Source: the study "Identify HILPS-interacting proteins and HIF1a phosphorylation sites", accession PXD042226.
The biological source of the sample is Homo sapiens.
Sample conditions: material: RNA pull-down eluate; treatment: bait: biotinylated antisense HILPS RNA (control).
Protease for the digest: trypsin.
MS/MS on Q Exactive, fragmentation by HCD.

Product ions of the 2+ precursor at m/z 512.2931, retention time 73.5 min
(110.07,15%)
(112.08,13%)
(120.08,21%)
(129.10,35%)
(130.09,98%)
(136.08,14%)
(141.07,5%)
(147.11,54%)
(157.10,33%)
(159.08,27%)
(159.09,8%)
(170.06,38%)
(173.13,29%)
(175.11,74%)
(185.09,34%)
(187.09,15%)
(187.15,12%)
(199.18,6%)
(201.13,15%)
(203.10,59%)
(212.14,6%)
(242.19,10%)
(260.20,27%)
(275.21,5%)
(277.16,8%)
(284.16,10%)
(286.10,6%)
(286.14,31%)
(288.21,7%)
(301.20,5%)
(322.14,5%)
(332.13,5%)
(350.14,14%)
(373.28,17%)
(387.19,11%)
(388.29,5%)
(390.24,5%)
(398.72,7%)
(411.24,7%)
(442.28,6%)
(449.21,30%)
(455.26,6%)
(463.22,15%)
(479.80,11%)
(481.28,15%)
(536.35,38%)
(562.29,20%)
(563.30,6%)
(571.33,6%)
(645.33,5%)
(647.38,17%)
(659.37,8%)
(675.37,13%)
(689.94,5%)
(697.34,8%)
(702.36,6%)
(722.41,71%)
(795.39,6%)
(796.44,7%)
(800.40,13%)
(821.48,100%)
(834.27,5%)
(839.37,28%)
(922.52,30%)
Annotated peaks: 821.48 y6+, 130.09 y1-NH3+, 175.11 a2+, 722.41 y5+, 203.10 b2+, 147.11 y1+, 536.35 y4+, 129.10 y1-H2O+, 185.09 b2-H2O+, 286.14 int. VE(cam), 449.21 int. VE(cam)Y, 922.52 y7+, 173.13 int. TV-CO, 260.20 y2+, 562.29 int. VE(cam)YL, 373.28 y3+, 463.22 int. E(cam)YL, 201.13 int. TV, 136.08 imm(Y), 350.14 int. E(cam)Y, 387.19 int. TVE(cam), 242.19 y2-H2O+, 284.16 b3-H2O+, 277.16 int. YL, 411.24 y6++, 322.14 int. E(cam)Y-CO, 332.13 int. E(cam)Y-H2O, 390.24 int. YLI
Leading candidate: TTVE(cam)YLIK 0.90
Modified residues: carbamidomethylation on E4
Formula: C47H78N10O15
Calculated monoisotopic mass: 1022.5648 Da
Precursor error: +6.7 ppm
Intensity explained: 68%
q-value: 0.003
Stretches of unproven order: none